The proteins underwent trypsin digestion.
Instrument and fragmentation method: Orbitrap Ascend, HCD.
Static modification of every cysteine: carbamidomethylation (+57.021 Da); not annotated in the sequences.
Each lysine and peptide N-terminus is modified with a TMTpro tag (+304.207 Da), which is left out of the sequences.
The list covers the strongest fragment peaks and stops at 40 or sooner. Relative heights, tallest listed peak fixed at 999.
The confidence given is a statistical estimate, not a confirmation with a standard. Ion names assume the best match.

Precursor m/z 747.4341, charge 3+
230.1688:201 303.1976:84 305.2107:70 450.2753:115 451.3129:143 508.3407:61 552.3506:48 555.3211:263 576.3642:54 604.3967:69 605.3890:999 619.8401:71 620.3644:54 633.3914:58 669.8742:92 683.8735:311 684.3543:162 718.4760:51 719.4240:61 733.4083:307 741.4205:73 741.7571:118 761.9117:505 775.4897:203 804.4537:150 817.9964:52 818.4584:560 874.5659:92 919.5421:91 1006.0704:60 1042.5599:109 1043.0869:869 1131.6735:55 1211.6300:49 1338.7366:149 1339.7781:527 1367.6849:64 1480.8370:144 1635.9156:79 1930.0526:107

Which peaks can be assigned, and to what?
mz,ion
303.1976,y3 2+
305.2107,cleaved tag
451.3129,y1
508.3407,y2
555.3211,b4 2+
605.3890,y3
619.8401,b5 2+
683.8735,b6 2+
718.4760,y4
733.4083,b7 2+
741.4205,prec-H2O 3+
741.7571,prec-NH3 3+
761.9117,b8 2+
775.4897,y5
818.4584,b9 2+
874.5659,y6
1131.6735,y8
1635.9156,b9

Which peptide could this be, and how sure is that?
EKQDEQVGLPGK
ID confidence: 99%

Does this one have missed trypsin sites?
1 found, after K2.

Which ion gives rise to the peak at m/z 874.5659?
Identity of m/z 874.5659: y6 - the last 6 residues (VGLPGK), charge 1+.